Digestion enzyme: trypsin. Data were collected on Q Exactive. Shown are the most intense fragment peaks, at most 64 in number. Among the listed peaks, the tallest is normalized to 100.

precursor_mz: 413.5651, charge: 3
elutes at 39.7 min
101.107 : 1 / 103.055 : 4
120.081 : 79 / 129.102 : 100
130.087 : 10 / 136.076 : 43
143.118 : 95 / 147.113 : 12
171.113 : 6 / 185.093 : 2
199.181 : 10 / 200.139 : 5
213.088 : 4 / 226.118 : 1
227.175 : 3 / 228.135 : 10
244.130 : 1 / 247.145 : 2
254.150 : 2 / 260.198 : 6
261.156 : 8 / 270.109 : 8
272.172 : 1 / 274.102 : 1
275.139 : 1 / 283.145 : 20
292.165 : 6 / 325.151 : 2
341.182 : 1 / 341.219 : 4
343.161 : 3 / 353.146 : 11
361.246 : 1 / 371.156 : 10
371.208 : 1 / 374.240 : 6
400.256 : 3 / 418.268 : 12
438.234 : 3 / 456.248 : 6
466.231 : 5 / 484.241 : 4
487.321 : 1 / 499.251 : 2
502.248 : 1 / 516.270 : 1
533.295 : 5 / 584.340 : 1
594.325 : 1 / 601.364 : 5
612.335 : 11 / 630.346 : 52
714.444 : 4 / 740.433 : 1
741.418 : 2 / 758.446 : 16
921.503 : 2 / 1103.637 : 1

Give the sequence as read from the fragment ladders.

Precursor: m/z 413.5651; charge: 3+; neutral mass: 1237.673 Da.

The y-ion series, read from the C-terminus, with a start of 19.018 (water plus a proton):
y1 147.113: +128.095 = K
y2 260.198: +113.085 = L/I
y3 361.246: +101.048 = T
y4 418.268: +57.022 = G
y5 533.295: +115.027 = D
y6 630.346: +97.051 = P
y7 758.446: +128.100 = K
y8 921.503: +163.057 = Y
Last y ion to MH+: 317.18 = a gap (residues unknown)

Partial sequence: {317.18}YKPDGTLK. I and L are not distinguished.

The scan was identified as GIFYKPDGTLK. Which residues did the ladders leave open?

GIF accounts for the 317.18 gap (calc. 317.174).
Peptide mass: 1237.671 Da (calculated).

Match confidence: confident
Ions assigned:
101.107 immonium K
120.081 immonium F
129.102 y1-H2O
130.087 y1-NH3
136.076 immonium Y
143.118 a2
147.113 y1
171.113 b2
185.093 internal PD-CO
213.088 internal PD
260.198 y2
270.109 internal PDG
274.102 internal DGT
292.165 internal YK
341.182 internal KPD
361.246 y3
371.156 internal PDGT
371.208 y7-NH3++
400.256 y4-H2O
418.268 y4
484.241 internal PDGTL
516.270 y5-NH3
533.295 y5
612.335 y6-H2O
630.346 y6
740.433 y7-H2O
741.418 y7-NH3
758.446 y7
921.503 y8